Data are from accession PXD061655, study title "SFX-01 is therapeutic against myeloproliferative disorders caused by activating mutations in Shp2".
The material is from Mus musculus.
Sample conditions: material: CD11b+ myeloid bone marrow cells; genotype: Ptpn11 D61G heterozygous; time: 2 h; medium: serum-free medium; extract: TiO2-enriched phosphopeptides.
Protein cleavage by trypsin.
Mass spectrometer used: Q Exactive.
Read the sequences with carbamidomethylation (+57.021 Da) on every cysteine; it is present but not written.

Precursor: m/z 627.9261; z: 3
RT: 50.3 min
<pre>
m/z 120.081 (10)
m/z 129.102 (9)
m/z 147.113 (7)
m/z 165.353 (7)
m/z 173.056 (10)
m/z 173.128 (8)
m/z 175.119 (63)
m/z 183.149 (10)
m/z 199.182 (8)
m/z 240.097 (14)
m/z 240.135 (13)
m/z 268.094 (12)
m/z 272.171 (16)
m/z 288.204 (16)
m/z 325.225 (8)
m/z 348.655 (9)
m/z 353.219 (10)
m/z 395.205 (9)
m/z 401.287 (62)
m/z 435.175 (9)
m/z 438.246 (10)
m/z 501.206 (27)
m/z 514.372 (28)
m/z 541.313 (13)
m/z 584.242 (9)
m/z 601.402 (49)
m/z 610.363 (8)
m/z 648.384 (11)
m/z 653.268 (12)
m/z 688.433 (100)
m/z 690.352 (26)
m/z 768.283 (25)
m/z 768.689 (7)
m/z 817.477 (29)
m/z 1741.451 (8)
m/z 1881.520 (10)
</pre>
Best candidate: DRGGDT[+79.9663]S[+79.9663]DTESSIIIR [65%]; alternatively DRGGDTS[+79.9663]DT[+79.9663]ESSIIIR [20%]; alternatively DRGGDT[+79.9663]SDT[+79.9663]ESSIIIR [10%]
Same sequence; the site is what is uncertain.
Species: Mus musculus
Neutral mass: 1880.756 Da
Explained peaks, assuming the first: 173.056 [int GD], 175.119 [y1+], 288.204 [y2+], 401.287 [y3+], 501.206 [b5+], 514.372 [y4+], 584.242 [b6-H3PO4+], 601.402 [y5+], 688.433 [y6+], 817.477 [y7+]